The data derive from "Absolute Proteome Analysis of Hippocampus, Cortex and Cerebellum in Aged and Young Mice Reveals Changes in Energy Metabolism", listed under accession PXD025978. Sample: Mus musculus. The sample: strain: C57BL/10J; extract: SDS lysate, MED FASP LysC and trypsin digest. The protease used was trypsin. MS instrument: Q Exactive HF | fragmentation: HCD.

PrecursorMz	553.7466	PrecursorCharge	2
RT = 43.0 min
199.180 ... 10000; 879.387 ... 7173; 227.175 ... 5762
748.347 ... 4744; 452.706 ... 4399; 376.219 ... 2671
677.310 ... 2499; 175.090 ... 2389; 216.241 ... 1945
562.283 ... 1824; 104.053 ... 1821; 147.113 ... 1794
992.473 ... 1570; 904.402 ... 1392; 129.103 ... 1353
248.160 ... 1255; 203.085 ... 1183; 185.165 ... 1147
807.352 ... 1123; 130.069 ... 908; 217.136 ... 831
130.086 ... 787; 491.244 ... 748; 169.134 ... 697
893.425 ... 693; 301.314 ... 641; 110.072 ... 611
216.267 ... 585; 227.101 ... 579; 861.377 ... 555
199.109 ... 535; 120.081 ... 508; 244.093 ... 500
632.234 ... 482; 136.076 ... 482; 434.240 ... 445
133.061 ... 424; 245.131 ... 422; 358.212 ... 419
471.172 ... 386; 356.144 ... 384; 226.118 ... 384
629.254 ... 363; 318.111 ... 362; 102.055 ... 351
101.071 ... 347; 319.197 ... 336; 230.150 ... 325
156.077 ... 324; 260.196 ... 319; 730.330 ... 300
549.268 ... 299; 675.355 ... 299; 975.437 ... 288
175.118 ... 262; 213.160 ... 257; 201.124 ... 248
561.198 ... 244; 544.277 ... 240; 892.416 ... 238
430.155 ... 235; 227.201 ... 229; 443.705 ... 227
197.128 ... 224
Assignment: MAPEEDWTK
Probability correct: 99%
Other possibilities: none found
Elemental formula: C48H71N11O17S; Calculated mass: 1105.4750 Da; Error: +3.3 ppm; Share of listed intensity explained: 27%; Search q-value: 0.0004; From protein: GDP-fucose protein O-fucosyltransferase 2 (Pofut2, Q8VHI3); Protein positions: 267-275; Protein's organism: Mus musculus
Fragment assignments: 102.055 -> Imm-E, 104.053 -> Imm-M, 129.103 -> y(1)-H2O, 130.086 -> y(1)-NH3, 147.113 -> y(1), 175.090 -> a(2), 203.085 -> b(2), 230.150 -> y(2)-H2O, 248.160 -> y(2), 356.144 -> int(PEE), 434.240 -> y(3), 443.705 -> y(7)-H2O++, 452.706 -> y(7)++, 471.172 -> int(PEED), 549.268 -> y(4), 807.352 -> y(6), 904.402 -> y(7), 975.437 -> y(8)